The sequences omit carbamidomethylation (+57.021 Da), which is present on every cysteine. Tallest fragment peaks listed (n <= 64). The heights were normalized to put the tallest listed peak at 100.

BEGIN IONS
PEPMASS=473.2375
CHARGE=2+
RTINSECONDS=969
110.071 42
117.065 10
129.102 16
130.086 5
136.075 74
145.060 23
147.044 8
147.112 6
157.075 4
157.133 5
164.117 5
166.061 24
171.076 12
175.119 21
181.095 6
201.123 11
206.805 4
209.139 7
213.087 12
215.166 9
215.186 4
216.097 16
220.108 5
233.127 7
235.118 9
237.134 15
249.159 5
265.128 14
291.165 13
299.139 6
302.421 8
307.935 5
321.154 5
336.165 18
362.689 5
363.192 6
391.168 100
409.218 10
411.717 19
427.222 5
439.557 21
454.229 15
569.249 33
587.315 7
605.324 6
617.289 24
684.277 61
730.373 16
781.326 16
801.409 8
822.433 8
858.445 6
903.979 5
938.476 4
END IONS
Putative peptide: SGALYYGSK, probability 99%
Theoretical neutral mass: 944.4603 Da
Cleavages seen: 6 of 8
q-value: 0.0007
Protein: Inter-alpha-trypsin inhibitor heavy chain H2 (ITIH2, P19823)
Location: 652-660
Protein's organism: Homo sapiens
Residues whose order the peaks leave open: S1-G2, G7-S8
Annotated peaks:
147.112,y1+
291.165,y3+
454.229,y4+
617.289,y5+
730.373,y6+
801.409,y7+
145.060,b2+
216.097,b3+
129.102,y1-H2O+
130.086,y1-NH3+
117.065,a2+
136.075,imm Y

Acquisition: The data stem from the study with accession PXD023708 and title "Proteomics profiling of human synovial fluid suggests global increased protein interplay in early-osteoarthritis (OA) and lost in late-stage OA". Sample: Homo sapiens. The study profiles the synovial fluid proteome of patients with late-stage knee osteoarthritis (arthroplasty), early knee osteoarthritis (arthroscopy for degenerative meniscal tear) and deceased controls without knee osteoarthritis. It examines differential expression and protein co-expression across the groups. Samples were measured mainly by data-independent acquisition, with some data-dependent runs. Hyaluronidase treatment, MARS Hu7 depletion, reduction/alkylation, ethanol precipitation, trypsin digestion, 30 kDa filter and C18 cleanup, iRT spike-in; EASY-nLC 1000 nano C18 125 min gradient on Q Exactive HF-X, DIA and DDA. The sample: material: synovial fluid; clinical group: knee osteoarthritis. Proteolysis: trypsin. Note that the data were acquired on Q Exactive HF-X with HCD fragmentation.